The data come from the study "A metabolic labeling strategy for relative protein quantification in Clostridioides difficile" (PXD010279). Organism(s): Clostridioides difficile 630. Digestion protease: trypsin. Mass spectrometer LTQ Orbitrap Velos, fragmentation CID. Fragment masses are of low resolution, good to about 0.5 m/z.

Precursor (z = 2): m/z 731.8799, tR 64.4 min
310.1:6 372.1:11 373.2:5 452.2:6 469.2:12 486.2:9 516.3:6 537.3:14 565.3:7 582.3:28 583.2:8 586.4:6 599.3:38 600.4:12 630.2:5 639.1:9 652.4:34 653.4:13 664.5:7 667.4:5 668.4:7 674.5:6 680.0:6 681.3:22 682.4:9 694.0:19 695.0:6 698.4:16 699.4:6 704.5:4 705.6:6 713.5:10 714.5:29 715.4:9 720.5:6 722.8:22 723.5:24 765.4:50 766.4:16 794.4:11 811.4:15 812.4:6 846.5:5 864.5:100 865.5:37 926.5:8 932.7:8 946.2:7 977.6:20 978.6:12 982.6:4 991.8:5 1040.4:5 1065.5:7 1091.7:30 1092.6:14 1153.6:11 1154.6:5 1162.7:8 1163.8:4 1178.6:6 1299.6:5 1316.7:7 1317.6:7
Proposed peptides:
#1 DANANIVLN[Deamidated]NLYK - strong
Formula: C64H103N17O22 | Calculated mass: 1461.7464 Da | Mass error: -0.8 ppm | Matched intensity: 75% | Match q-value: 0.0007 | Protein: DNA gyrase subunit A (gyrA, Q18C90) | Protein's organism: Clostridioides difficile | Order not shown by the fragments: none
Matched peaks: 310.1: y_2; 537.3: y_4; 652.4: y_5; 765.4: y_6; 864.5: y_7; 977.6: y_8; 1091.7: y_9; 1162.7: y_10; 639.1: y_11^2; 674.5: y_12^2; 372.1: b_4; 486.2: b_5; 599.3: b_6; 698.4: b_7; 811.4: b_8; 926.5: b_9; 1040.4: b_10; 1153.6: b_11; 1316.7: b_12; 846.5: y_7-18; 469.2: b_5-17; 582.3: b_6-17; 681.3: b_7-17; 794.4: b_8-17; 1299.6: b_12-17; 722.8: precursor-18^2; 583.2: b_6-17 M+1; 600.4: b_6 M+1; 653.4: y_5 M+1; 682.4: b_7-17 M+1; 699.4: b_7 M+1; 766.4: y_6 M+1; 812.4: b_8 M+1; 865.5: y_7 M+1; 978.6: y_8 M+1; 1092.6: y_9 M+1; 1154.6: b_11 M+1; 1163.8: y_10 M+1